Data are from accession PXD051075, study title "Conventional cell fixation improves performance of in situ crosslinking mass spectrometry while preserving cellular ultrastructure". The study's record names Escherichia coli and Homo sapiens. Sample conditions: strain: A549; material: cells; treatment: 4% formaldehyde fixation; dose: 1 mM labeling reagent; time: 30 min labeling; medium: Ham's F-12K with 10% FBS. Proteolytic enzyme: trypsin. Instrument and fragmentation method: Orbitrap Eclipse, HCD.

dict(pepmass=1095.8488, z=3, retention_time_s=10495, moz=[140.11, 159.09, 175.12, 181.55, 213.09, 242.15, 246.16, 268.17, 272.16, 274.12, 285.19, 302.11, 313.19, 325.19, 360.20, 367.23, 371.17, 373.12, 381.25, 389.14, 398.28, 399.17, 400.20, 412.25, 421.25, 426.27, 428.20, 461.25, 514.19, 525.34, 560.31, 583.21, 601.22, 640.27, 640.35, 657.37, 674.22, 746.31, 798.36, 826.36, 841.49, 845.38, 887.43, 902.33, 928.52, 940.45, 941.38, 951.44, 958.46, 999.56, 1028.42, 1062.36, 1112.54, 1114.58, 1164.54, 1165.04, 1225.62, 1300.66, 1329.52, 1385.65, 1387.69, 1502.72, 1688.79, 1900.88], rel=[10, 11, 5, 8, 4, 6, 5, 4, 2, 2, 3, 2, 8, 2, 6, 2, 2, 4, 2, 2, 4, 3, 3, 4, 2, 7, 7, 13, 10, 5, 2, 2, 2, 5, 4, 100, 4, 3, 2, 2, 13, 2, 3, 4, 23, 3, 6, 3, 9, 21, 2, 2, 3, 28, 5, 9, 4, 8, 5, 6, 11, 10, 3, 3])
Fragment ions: 159.09 immonium W; 175.12 y1; 213.09 int. PD; 242.15 b3; 246.16 y2; 268.17 int. PGL; 272.16 int. SK(prop); 274.12 int. SW; 285.19 a4; 302.11 int. DW; 313.19 b4; 360.20 y3; 371.17 int. LC(cam)P; 373.12 int. C(cam)PD; 381.25 int. K(prop)PV; 389.14 int. WDS; 398.28 a5; 399.17 int. PDW; 421.25 y7²⁺; 426.27 b5; 428.20 int. PGLC(cam); 461.25 y4; 514.19 int. PDWD; 525.34 b6; 560.31 y5; 601.22 int. PDWDS; 640.27 int. PGLC(cam)PD; 657.37 y6; 841.49 y7; 887.43 b9; 928.52 y8; 940.45 b10-H2O; 958.46 b10; 999.56 y9; 1112.54 b12; 1114.58 y10; 1164.54 y20²⁺; 1165.04 y20²⁺+i; 1225.62 b13; 1300.66 y11; 1385.65 b14; 1387.69 y12; 1502.72 y13; 1688.79 y14; 1900.88 y16
Putative peptide: ALGALVDSC(cam)APGLC(cam)PDWDSWDASK(prop)PVTNAR
Probability: 90%
Lower-ranked matches: none found
Formula: C142H217N39O47S2
Intensity explained: 85%
From protein: Filamin-A (FLNA, P21333)
Protein's organism: Homo sapiens
Measured neutral mass: 3284.525 Da